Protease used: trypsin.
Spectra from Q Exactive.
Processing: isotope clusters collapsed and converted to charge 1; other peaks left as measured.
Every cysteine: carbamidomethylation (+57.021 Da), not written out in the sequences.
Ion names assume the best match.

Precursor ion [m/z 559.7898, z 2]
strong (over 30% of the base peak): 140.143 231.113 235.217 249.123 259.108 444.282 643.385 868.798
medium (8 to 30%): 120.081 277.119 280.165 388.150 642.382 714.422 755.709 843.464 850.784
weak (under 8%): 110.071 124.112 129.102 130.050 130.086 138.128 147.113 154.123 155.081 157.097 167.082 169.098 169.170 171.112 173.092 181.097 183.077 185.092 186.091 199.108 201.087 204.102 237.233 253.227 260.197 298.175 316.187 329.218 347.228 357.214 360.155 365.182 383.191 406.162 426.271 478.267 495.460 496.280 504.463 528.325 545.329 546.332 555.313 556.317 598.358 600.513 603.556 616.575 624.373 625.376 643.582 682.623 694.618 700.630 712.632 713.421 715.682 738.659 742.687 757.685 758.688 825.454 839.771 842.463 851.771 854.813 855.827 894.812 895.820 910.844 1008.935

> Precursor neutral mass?
(m/z − 1.00728) × 2 = 1117.565 Da.

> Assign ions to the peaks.
147.113 is y1 +K, 260.197 is y2 +L, 347.228 is y3 +S, 444.282 is y4 +P, 545.329 is y5 +T, 642.382 is y6 +P, 713.421 is y7 +A, 357.214 is y7++, 842.463 is y8 +E, 277.119 is b2 +EF, 406.162 is b3 +E, 129.102 is y1-H2O, 130.086 is y1-NH3, 329.218 is y3-H2O, 426.271 is y4-H2O, 624.373 is y6-H2O, 259.108 is b2-H2O, 388.150 is b3-H2O, 249.123 is a2, 280.165 is int(PSL-H2O), 298.175 is int(PSL), 383.191 is int(PTPS), 496.280 is int(PTPSL), 120.081 is immonium F

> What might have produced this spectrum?
EFEAPTPSLK
Conf.: 0.99
Competing matches: none

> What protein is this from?
Phycobiliprotein ApcE (apcE, P28035, Synechococcus sp.), residues 236 to 245.

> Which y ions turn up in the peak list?
y1, y2, y3, y4, y5, y6, y7 and y8.

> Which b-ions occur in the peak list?
b2 and b3.